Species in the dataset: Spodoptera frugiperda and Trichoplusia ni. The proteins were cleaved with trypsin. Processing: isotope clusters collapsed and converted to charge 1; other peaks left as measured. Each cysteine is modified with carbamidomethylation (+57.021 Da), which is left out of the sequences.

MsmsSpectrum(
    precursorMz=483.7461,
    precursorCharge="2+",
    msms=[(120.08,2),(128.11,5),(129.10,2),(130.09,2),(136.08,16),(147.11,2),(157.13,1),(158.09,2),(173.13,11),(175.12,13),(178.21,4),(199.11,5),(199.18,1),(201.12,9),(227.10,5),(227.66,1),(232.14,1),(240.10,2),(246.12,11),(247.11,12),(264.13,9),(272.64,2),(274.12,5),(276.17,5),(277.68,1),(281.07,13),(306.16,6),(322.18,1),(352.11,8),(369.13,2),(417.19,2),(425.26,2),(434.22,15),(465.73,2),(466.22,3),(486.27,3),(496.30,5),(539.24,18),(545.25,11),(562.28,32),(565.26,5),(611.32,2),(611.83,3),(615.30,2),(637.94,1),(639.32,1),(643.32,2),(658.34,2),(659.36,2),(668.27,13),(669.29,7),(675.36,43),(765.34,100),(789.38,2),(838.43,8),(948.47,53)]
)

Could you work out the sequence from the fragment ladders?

At charge 2+, a precursor m/z of 483.7461 gives a neutral mass of 965.478 Da.

We read the y series from the C-terminus, starting from water plus a proton (19.018):
y1 175.12: +156.10 = R
y2 306.16: +131.04 = M
y3 434.22: +128.06 = Q
y4 562.28: +128.06 = Q
y5 675.36: +113.08 = L/I
y6 838.43: +163.07 = Y
How far from the last y ion to MH+? 128.05 = Q

Calculated mass 965.475 Da; matched peptide QYLQQMR. The steps do not tell L from I, so the letters chosen there are not shown by the ladders.

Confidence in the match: 0.99
Labelled peaks: 175.12 is y(1); 306.16 is y(2); 434.22 is y(3); 562.28 is y(4); 675.36 is y(5); 838.43 is y(6); 158.09 is y(1)-17; 417.19 is y(3)-17; 545.25 is y(4)-17; 658.34 is y(5)-17; 274.12 is b(2)-18; 643.32 is b(5)-18; 264.13 is a(2); 136.08 is imm Y